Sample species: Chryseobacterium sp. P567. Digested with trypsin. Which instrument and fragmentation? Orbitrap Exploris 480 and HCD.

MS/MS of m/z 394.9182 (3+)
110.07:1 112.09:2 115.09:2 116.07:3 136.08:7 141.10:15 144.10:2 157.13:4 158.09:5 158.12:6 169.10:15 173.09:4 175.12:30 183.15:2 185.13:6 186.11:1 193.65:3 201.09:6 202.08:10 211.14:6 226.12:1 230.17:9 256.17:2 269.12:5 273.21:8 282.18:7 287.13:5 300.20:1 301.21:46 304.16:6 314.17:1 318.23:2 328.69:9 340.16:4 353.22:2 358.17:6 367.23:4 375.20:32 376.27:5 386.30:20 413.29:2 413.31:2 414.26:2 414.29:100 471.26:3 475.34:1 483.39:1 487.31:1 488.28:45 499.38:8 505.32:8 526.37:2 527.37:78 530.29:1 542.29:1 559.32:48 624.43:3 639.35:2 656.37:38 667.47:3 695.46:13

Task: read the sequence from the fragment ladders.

The neutral mass is 1181.733 Da for the 3+ precursor at m/z 394.9182.

Start at 19.018 (water plus a proton) and follow the y series from the C-terminus:
y1 175.12: +156.10 = R
y2 304.16: +129.04 = E
y3 375.20: +71.04 = A
y4 488.28: +113.08 = L/I
y5 559.32: +71.04 = A
y6 656.37: +97.05 = P
Step from the last y ion to MH+: 526.37 = an open gap

The b series is read from the N-terminus and starts from a proton (1.007):
b1 301.21: +300.20 = A with the terminal +229.16
b2 414.29: +113.08 = L/I
b3 527.37: +113.08 = L/I
b4 624.43: +97.06 = P
b5 695.46: +71.03 = A

Spectrum assigned to (tmt)-AILPALAER (calc. 1181.733 Da). Note that the steps do not separate L from I.

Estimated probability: 99%
Explained peaks:
112.09: immonium R-NH3
141.10: internal PA-CO
157.13: internal AL-CO
158.09: y1-NH3+
169.10: internal PA
173.09: internal AE-CO
175.12: y1+
183.15: internal LP-CO
185.13: internal AL
201.09: internal AE
211.14: internal LP
230.17: intact tag
256.17: internal ALA
273.21: a1+
282.18: internal LPA
287.13: y2-NH3+
301.21: b1+
304.16: y2+
314.17: internal LAE
328.69: y6++
353.22: internal PALA
358.17: y3-NH3+
375.20: y3+
386.30: a2+
414.29: b2+
471.26: y4-NH3+
488.28: y4+
499.38: a3+
527.37: b3+
542.29: y5-NH3+
559.32: y5+
624.43: b4+
639.35: y6-NH3+
656.37: y6+
667.47: a5+
695.46: b5+